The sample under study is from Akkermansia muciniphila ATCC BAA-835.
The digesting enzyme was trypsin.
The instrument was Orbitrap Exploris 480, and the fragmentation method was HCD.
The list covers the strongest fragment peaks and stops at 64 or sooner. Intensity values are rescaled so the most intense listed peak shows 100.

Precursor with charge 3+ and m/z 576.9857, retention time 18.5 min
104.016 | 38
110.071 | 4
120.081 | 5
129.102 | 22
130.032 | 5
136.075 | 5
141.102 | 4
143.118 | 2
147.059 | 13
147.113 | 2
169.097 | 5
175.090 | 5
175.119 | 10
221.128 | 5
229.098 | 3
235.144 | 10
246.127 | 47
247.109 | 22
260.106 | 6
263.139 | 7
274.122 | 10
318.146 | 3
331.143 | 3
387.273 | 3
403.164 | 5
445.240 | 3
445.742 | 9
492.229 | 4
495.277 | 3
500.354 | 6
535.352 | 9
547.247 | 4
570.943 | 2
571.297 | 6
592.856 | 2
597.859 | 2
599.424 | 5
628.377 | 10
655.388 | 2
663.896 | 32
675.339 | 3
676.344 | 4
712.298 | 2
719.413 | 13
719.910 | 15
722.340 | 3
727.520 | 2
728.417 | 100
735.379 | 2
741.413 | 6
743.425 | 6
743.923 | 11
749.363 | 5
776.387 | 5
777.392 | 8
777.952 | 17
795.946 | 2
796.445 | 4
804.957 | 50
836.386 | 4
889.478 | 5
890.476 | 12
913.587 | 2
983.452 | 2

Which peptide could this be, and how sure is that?
1. C[+71.0371]VEAADRGEKVLLVR: strong

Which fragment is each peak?
175.119: y1, 387.273: y3, 500.354: y4, 599.424: y5, 727.520: y6, 913.587: y8, 592.856: y10++, 628.377: y11++, 663.896: y12++, 728.417: y13++, 777.952: y14++, 274.122: b2, 403.164: b3, 655.388: y12-NH3++, 719.413: y13-H2O++, 719.910: y13-NH3++, 147.059: a1, 246.127: a2

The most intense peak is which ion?
The peak at m/z 728.417 is y13++: the last 13 residues (EAADRGEKVLLVR), charge 2+.

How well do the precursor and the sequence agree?
Against the calculated m/z of 576.9857, the error is 0.0 ppm.

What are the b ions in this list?
b2 and b3.